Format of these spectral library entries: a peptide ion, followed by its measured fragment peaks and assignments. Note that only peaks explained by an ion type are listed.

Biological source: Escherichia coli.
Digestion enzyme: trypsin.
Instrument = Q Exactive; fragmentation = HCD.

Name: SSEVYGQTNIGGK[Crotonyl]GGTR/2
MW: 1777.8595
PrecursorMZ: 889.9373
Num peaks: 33
102.055 19 immonium E
136.076 17 immonium Y
147.076 8 a2
157.061 20 b2-H2O
175.071 18 b2
175.119 9 y1
199.072 6 internal SE-H2O
201.123 8 internal EV-CO
217.082 8 internal SE
229.118 11 internal EV
286.103 78 b3-H2O
304.114 88 b3
316.150 8 internal SEV
333.189 7 y3
349.149 9 internal YGQ
375.187 20 a4
385.170 10 b4-H2O
390.209 32 y4
403.183 41 b4
538.249 6 a5
566.247 7 b5
586.333 7 y5
643.354 20 y6
700.375 100 y7
813.459 25 y8
927.502 39 y9
1028.550 59 y10
1139.573 6 y11-NH3
1156.607 23 y11
1196.612 13 y12-NH3
1213.630 94 y12
1359.669 7 y13-NH3
1376.696 61 y13
Probability: 0.99

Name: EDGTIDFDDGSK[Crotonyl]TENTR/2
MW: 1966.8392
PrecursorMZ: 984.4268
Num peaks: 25
131.082 15 internal GT-CO
159.077 11 internal GT
175.119 36 y1
227.066 17 b2-H2O
274.103 13 a3
276.166 15 y2
284.088 10 b3-H2O
302.099 10 b3
385.135 100 b4-H2O
387.186 11 internal DGTI
390.209 27 y3
403.146 35 b4
498.220 26 b5-H2O
519.252 27 y4
613.246 12 b6-H2O
620.300 46 y5
816.424 24 y6
903.454 14 y7
960.475 68 y8
1075.500 49 y9
1190.531 77 y10
1337.596 58 y11
1434.614 11 y12-H2O
1452.627 98 y12
1565.711 21 y13
Probability: 0.99

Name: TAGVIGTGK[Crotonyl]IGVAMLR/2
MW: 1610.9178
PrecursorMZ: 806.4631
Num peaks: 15
145.097 13 a2
173.092 31 b2
175.119 19 y1
228.134 12 internal AGV
230.114 73 b3
301.187 71 a4
311.172 15 b4-H2O
329.182 54 b4
490.281 15 y4
646.371 39 y6
759.455 30 y7
1012.599 30 y9
1113.648 17 y10
1170.668 100 y11
1283.753 49 y12
Probability: 0.99

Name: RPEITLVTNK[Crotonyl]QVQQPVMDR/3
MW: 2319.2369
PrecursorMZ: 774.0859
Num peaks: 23
101.071 28 immonium Q
175.119 58 y1
201.123 17 internal VT
228.134 16 internal QV
237.134 20 b2-NH3
290.146 16 y2
311.171 14 internal NK[Crotonyl]
325.187 26 internal K[Crotonyl]Q
412.220 14 internal TNK[Crotonyl]
421.187 22 y3
610.855 53 b10^2
617.308 100 y5
710.423 32 b6
745.365 33 y6
781.495 11 a7
809.489 55 b7
856.401 20 y7-NH3
873.424 53 y7
972.495 47 y8
1024.579 29 b9
1100.553 28 y9
1296.674 11 y10
1348.759 11 b11
Probability: 0.99

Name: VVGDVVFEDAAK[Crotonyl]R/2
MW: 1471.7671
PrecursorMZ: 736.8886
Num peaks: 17
120.081 100 immonium F
171.149 90 a2
175.119 15 y1
199.144 49 b2
219.149 64 internal VF-CO
247.144 26 internal VF
272.124 51 internal VGD
343.198 21 a4
371.193 65 b4
470.262 25 b5
513.314 34 y4
628.341 22 y5
757.384 32 y6
904.453 85 y7
1003.521 69 y8
1102.594 18 y9
1274.642 58 y11
Probability: 0.99

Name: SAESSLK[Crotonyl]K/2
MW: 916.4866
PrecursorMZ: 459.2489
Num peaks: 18
102.055 18 immonium E
129.102 15 y1-H2O
130.087 11 y1-NH3
131.082 100 a2
147.113 19 y1
159.077 59 b2
173.093 9 internal AE-CO
201.087 6 internal AE
201.124 6 internal SL
288.119 3 b3
343.234 35 y2
397.245 3 internal SLK[Crotonyl]
456.317 9 y3
543.349 13 y4
630.382 31 y5
741.417 11 y6-H2O
759.425 30 y6
830.458 3 y7
Probability: 0.99